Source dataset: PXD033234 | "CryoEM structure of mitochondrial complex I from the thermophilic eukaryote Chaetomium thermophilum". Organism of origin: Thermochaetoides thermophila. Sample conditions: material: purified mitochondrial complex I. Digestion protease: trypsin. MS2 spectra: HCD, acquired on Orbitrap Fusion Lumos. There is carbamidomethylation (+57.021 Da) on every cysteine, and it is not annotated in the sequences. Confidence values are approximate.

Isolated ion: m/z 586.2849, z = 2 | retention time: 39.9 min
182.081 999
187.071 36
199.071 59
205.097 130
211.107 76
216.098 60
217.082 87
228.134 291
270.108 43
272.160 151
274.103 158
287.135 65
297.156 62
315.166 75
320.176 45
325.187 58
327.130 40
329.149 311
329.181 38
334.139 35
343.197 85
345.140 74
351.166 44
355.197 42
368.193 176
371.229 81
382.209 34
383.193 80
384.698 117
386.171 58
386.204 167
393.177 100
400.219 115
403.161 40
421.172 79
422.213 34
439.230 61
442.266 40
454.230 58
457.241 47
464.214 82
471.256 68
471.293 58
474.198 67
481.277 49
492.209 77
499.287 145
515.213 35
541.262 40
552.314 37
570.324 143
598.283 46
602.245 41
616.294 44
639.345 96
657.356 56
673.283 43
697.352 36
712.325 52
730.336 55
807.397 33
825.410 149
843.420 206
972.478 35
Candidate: VQSAIASEGFY
Confidence in the match: confident, 99%
Alternatives: nothing close
Modified residues: none | Calculated monoisotopic mass: 1170.5557 Da | Precursor mass error: -0.4 ppm | From protein: Uncharacterized protein (CTHT_0070530, G0SHM2) | Protein positions: 187-197 | Observed mass: 1170.555 Da
Interpreted peaks: 182.08: y1; 329.15: y2; 386.17: y3; 515.21: y4; 602.25: y5; 673.28: y6; 228.13: b2; 315.17: b3; 386.20: b4; 499.29: b5; 570.32: b6; 657.36: b7; 843.42: b9; 211.11: b2-NH3; 297.16: b3-H2O; 368.19: b4-H2O; 481.28: b5-H2O; 552.31: b6-H2O; 639.35: b7-H2O; 825.41: b9-H2O; 972.48: b10-H2O; 471.29: a5; 187.07: int. EG; 199.07: int. SE-H2O; 205.10: int. GF; 216.10: int. QS; 217.08: int. SE; 272.16: int. SAI; 274.10: int. SEG; 287.14: int. QSA; 334.14: int. EGF; 343.20: int. SAIA; 345.14: int. ASEG; 400.22: int. QSAI; 421.17: int. SEGF